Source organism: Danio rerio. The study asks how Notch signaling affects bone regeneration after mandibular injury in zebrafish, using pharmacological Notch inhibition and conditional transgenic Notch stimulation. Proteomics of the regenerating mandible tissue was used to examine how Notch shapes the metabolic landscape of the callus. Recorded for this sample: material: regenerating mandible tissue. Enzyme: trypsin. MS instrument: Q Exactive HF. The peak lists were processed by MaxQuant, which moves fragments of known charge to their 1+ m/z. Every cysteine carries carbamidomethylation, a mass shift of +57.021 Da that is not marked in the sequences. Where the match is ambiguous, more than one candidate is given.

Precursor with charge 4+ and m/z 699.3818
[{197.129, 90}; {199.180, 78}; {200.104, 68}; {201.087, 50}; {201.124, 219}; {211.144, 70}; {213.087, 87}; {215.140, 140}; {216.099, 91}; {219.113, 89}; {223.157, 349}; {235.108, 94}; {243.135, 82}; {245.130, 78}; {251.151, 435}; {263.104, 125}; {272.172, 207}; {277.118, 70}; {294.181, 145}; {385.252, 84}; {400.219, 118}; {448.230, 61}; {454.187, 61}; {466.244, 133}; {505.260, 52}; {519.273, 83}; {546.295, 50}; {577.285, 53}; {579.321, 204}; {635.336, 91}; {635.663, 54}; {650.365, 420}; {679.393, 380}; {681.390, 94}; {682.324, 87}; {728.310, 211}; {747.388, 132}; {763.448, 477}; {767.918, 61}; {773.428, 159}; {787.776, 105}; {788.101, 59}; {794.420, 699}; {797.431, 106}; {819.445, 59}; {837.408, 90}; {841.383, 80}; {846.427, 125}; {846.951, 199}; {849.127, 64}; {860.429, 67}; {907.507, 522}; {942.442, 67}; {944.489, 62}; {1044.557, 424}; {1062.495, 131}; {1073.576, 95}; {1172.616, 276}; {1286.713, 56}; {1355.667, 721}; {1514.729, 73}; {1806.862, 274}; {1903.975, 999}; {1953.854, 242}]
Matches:
1. HLSQIALKPDSAFTLQHLDFFIPR, probability 99%
PTMs: none | Elemental formula: C131H200N34O34 | Error: +0.5 ppm | Explained intensity: 62% | Order not fixed by the main ion series: H1-L2, S3-Q4, P9-L15, P23-R24
Matched peaks: 197.129 = int(TL-H2O); 201.124 = int(LS); 211.144 = int(IP); 213.087 = int(PD); 215.140 = int(TL); 216.099 = int(SQ); 219.113 = int(AF); 223.157 = a2; 235.108 = int(DF-CO); 251.151 = b2; 263.104 = int(DF); 272.172 = y2; 385.252 = y3; 400.219 = int(SQIA); 448.230 = b4-H2O; 466.244 = b4; 579.321 = b5; 635.336 = y16^3+; 650.365 = b6; 679.393 = y5; 763.448 = b7; 794.420 = y6; 907.507 = y7; 944.489 = b17^2+; 1044.557 = y8; 1172.616 = y9; 1903.975 = y16